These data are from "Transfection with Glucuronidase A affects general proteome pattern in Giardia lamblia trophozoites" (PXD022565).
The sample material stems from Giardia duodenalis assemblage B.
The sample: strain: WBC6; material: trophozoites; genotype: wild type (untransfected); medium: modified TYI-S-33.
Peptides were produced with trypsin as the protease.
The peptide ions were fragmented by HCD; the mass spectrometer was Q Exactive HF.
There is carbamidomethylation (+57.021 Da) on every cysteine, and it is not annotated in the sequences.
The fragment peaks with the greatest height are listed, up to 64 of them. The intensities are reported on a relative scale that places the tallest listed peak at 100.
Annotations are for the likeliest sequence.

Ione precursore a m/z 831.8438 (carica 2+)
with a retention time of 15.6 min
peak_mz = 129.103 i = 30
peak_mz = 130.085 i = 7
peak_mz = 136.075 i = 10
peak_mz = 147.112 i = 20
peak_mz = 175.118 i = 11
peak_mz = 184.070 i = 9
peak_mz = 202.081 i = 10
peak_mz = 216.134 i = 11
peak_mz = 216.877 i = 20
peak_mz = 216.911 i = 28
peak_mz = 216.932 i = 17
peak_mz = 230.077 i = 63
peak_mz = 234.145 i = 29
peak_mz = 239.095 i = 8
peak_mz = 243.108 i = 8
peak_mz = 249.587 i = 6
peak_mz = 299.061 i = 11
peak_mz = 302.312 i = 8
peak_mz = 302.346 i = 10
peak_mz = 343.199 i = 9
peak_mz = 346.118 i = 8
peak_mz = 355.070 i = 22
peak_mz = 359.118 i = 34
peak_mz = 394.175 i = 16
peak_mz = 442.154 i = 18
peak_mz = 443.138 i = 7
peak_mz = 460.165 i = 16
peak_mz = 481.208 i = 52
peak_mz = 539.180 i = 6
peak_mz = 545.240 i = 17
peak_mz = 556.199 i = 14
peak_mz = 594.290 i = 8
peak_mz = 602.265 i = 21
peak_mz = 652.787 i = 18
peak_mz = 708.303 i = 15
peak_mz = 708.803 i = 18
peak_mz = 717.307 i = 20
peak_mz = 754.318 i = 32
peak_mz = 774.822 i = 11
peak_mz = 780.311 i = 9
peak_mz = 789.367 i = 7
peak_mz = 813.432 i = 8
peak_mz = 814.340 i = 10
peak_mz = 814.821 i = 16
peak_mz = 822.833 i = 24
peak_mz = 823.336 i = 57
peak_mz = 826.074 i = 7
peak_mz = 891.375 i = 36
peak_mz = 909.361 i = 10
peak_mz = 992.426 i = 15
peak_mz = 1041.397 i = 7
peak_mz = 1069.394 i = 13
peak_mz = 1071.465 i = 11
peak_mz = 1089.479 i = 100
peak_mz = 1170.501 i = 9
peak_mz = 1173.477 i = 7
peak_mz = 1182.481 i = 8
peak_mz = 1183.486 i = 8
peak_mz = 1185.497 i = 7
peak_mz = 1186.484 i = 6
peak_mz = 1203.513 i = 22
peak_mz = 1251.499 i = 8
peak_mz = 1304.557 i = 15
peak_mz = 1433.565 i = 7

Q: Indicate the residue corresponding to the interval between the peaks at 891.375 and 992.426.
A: Gap of 101.051 observed, consistent with residue mass 101.048 for threonine (T).

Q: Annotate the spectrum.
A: 129.103: y1-H2O, 130.085: y1-NH3, 147.112: y1, 202.081: a2, 216.134: y2-H2O, 230.077: b2, 234.145: y2, 359.118: b3, 394.175: y3, 442.154: b4-H2O, 443.138: b4-NH3, 460.165: b4, 481.208: y4, 545.240: y9(2+), 556.199: b5-H2O, 594.290: y5, 602.265: y10(2+), 652.787: y11(2+), 708.303: y12-H2O(2+), 708.803: y12-NH3(2+), 717.307: y12(2+), 754.318: y6, 774.822: y13(2+), 822.833: prec-H2O(2+), 823.336: prec-NH3(2+), 891.375: y7, 909.361: b8, 992.426: y8, 1041.397: a9, 1069.394: b9, 1071.465: y9-H2O, 1089.479: y9, 1182.481: b10, 1183.486: b10 iso1, 1185.497: y10-H2O, 1186.484: y10-NH3, 1203.513: y10, 1251.499: b11-H2O, 1304.557: y11

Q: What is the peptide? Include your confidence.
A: NDETNPTHCISCSK
Match probability: 0.99

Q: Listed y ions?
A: y1, y2, y3, y4, y5, y6, y7, y8, y9, y10, y11, y12 and y13.

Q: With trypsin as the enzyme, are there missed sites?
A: None.

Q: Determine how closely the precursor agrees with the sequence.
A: Referenced to the computed m/z of 831.8460, the error is -2.6 ppm.

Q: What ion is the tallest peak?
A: The peak at m/z 1089.479 is y9: the last 9 residues (PTHCISCSK), charge 1+.